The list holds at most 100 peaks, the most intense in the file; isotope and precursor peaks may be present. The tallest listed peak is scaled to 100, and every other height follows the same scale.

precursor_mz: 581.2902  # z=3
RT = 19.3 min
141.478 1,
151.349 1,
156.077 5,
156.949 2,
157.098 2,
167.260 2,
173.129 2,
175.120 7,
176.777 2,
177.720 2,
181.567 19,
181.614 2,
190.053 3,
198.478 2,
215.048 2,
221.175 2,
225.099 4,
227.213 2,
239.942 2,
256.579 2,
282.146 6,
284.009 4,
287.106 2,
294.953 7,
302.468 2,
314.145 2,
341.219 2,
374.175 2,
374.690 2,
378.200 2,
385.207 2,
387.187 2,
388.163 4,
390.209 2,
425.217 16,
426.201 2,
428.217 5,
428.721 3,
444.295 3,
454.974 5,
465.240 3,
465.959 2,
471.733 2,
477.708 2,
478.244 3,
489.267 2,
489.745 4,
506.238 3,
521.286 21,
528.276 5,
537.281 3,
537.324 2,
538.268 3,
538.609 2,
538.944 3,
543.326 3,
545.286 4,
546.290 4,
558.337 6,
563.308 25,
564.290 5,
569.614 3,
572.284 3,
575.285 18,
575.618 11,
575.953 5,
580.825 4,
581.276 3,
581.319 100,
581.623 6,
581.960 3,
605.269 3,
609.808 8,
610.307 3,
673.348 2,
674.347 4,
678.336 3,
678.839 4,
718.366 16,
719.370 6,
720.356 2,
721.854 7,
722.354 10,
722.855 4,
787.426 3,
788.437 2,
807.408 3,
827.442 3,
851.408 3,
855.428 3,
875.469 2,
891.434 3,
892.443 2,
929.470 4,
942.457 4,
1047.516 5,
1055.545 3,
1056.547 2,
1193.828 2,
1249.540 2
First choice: EK[Acetyl]SHYLSHC[Carbamidomethyl]NVK[Acetyl]R
Match confidence: 90%
Competing matches: none
Mods: acetylation on K2, carbamidomethylation on C9 and acetylation on K12; Chemical formula: C74H116N24O23S; Precursor error: +7.0 ppm; Protein match: Carbonic anhydrase (NCE103, P53615); Residues: 163-175; Neutral mass: 1740.849 Da
Fragment matches:
  175.120 y1
  444.295 y3
  558.337 y4
  718.366 y5
  855.428 y6
  428.217 y6++
  942.457 y7
  471.733 y7++
  1055.545 y8
  528.276 y8++
  609.808 y9++
  678.336 y10++
  721.854 y11++
  387.187 b3
  282.146 b2-H2O
  506.238 b4-H2O
  575.285 prec-H2O+++
  388.163 SHY internal
  428.721 y6++ iso1
  575.618 prec-H2O+++ iso1
  575.953 prec-H2O+++ iso2
  610.307 y9++ iso1
  678.839 y10++ iso1
  719.370 y5 iso1
  722.354 y11++ iso1
  722.855 y11++ iso2
  1056.547 y8 iso1

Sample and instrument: Organism of origin: Saccharomyces cerevisiae. Sample details: material: cells; medium: medium lacking leucine and uracil. Peptides were generated by digestion with trypsin. Instrument = Orbitrap Eclipse; fragmentation = HCD.